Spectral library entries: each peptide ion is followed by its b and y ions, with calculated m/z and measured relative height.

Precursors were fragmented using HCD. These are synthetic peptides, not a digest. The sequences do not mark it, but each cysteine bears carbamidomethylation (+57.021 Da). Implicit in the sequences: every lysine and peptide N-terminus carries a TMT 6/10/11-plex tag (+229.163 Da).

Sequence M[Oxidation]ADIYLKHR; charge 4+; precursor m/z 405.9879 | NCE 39
156.593 3 y2^2+
175.119 54 y1
312.178 10 y2
315.866 2 y5^3+
335.222 23 y3^2+
377.206 45 b1
391.764 62 y4^2+
448.243 28 b2
473.295 100 y5^2+
529.837 19 y6^2+
563.270 44 b3
587.351 5 y7^2+
676.354 7 b4

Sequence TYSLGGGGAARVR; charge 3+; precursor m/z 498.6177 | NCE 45
175.119 100 y1
215.648 3 y3^2+
251.166 6 y4^2+
274.187 27 y2
286.685 7 y5^2+
315.196 9 y6^2+
331.218 74 b1
343.706 13 y7^2+
372.217 14 y8^2+
400.728 23 y9^2+
430.288 3 y3
457.270 17 y10^2+
494.281 73 b2
500.786 14 y11^2+
572.363 2 y5
581.313 99 b3
582.318 35 y12^2+
610.833 5 b11^2+
629.384 3 y6
660.367 2 b12^2+
686.406 4 y7
694.397 7 b4
743.427 6 y8
751.419 6 b5
800.449 21 y9
808.440 2 b6
865.462 2 b7
913.533 4 y10
922.483 4 b8
993.520 1 b9
1000.565 4 y11

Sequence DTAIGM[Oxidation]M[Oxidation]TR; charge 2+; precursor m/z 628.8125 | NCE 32
175.119 51 y1
276.167 23 y2
345.197 67 b1
423.202 13 y3
446.245 25 b2
517.282 62 b3
627.259 17 y5
630.366 100 b4
687.387 59 b5
811.380 11 y7
834.423 47 b6
912.428 24 y8

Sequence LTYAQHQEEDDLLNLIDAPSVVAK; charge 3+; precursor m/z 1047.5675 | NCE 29
343.254 15 b1
376.276 40 y1
447.313 30 y2
536.293 10 b7^2+
546.381 25 y3
600.814 10 b8^2+
665.335 10 b9^2+
678.402 5 b4
722.849 10 b10^2+
732.482 5 y5
780.362 75 b11^2+
806.461 15 b5
829.534 100 y6
836.904 60 b12^2+
893.446 30 b13^2+
900.572 35 y7
943.520 15 b6
950.468 60 b14^2+
1007.010 30 b15^2+
1015.599 65 y8
1063.552 10 b16^2+
1071.578 10 b7
1121.065 15 b17^2+
1128.683 35 y9
1156.584 5 b18^2+
1241.767 15 y10
1355.810 15 y11
1468.894 5 y12

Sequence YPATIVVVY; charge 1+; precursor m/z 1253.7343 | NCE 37
281.150 1 y2
393.234 100 b1
490.286 12 b2
561.323 32 b3
662.371 90 b4
775.455 59 b5
874.524 48 b6
973.592 14 b7
1072.660 1 b8

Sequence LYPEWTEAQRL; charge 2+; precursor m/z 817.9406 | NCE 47
132.102 2 y1
288.203 5 y2
343.254 100 b1
416.262 3 y3
487.299 15 y4
506.318 45 b2
603.370 1 b3
717.389 3 y6
732.413 21 b4
903.468 7 y7
918.492 4 b5
1019.540 2 b6
1032.511 1 y8
1129.564 5 y9
1148.583 1 b7
1292.627 3 y10

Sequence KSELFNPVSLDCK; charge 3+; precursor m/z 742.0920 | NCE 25
376.276 6 y1
382.712 1 y4^2+
402.255 9 b3^2+
426.228 1 y5^2+
458.797 10 b4^2+
524.289 29 y7^2+
532.331 21 b5^2+
536.306 26 y2
581.310 7 y8^2+
589.353 100 b6^2+
637.879 23 b7^2+
651.333 24 y3
687.413 75 b8^2+
730.929 29 b9^2+
764.417 17 y4
787.471 7 b10^2+
803.503 1 b3
844.985 29 b11^2+
851.449 61 y5
916.587 4 b4
925.000 2 b12^2+
950.518 8 y6
1047.571 31 y7
1063.655 8 b5
1161.614 6 y8
1177.698 19 b6
1308.682 2 y9
1373.819 2 b8
1421.766 2 y10

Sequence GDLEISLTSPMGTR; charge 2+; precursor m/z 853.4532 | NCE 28
175.119 28 y1
276.167 3 y2
287.192 12 b1
333.188 7 y3
402.219 100 b2
464.229 2 y4
515.303 20 b3
561.281 21 y5
644.345 61 b4
648.313 14 y6
749.361 16 y7
757.429 32 b5
862.445 10 y8
949.477 29 y9
957.545 13 b7
1058.593 12 b8
1062.561 25 y10
1145.625 15 b9
1191.604 13 y11
1304.688 27 y12
1373.718 4 b11
1419.715 3 y13
1531.787 3 b13

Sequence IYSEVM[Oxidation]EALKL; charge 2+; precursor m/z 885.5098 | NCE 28
343.254 78 b1
489.360 31 y2
506.318 31 b2
593.350 12 b3
602.444 15 y3
673.481 18 y4
714.386 3 y10^2+
722.392 26 b4
802.524 13 y5
819.962 100 b10^2+
821.461 23 b5
949.559 10 y6
968.496 6 b6
1048.627 7 y7
1097.539 8 b7
1168.576 6 b8
1177.670 4 y8
1264.702 10 y9
1281.660 6 b9
1427.765 14 y10

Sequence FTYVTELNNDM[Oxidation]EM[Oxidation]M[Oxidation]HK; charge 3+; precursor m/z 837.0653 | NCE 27
257.171 29 y2^2+
330.689 12 y3^2+
376.276 100 y1
377.239 24 b1
404.206 27 y4^2+
468.728 18 y5^2+
478.286 5 b2
513.335 73 y2
542.245 68 y6^2+
599.759 21 y7^2+
641.350 30 b3
656.780 26 y8^2+
660.370 25 y3
713.802 19 y9^2+
740.418 73 b4
770.344 22 y10^2+
807.405 24 y4
834.865 8 y11^2+
841.466 42 b5
885.389 15 y12^2+
936.448 11 y5
970.508 81 b6
1066.979 8 y15^2+
1067.460 19 b15^2+
1083.592 46 b7
1197.635 21 b8
1311.678 14 b9
1426.705 33 b10